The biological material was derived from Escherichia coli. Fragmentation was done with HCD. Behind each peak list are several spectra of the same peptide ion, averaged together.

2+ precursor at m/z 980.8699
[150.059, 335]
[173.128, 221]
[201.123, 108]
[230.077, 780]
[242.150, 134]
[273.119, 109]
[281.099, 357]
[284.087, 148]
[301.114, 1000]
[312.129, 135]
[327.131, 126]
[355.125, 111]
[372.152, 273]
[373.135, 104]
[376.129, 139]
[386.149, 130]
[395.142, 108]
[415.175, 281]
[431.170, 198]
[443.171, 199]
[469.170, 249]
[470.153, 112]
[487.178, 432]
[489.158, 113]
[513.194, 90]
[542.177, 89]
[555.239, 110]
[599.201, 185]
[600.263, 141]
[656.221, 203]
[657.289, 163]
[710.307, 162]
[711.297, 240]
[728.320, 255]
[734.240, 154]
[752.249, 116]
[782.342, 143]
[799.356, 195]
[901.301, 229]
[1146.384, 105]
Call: NDAADLGAAGGM(+15.99)GGMGGM(+15.99)GGMM
Assignment confidence: 90%
Next best: NDAADLGAAGGMGGM(+15.99)GGM(+15.99)GGMM 5%
Positional isomers that this scan does not fully resolve.
Molecular formula: C73H121N23O30S5; Explained intensity: 72%; From protein: Chaperonin GroEL (groEL, P0A6F5); Residues: 527-548; Organism: Escherichia coli; Residues whose order the peaks leave open: N1-D2, G10-M12, G13-M15
Fragment ions (top candidate):
mz,ion
150.059,y1
230.077,b2
242.150,int(LGA)
273.119,a3
281.099,y2
284.087,b3-NH3
301.114,b3
355.125,b4-NH3
372.152,b4
373.135,int(DAAD)
395.142,y4
469.170,b5-H2O
470.153,b5-NH3
487.178,b5
542.177,y5
599.201,y6
600.263,b6
656.221,y7
657.289,b7
710.307,b8-H2O
711.297,b8-NH3
728.320,b8
799.356,b9
901.301,y10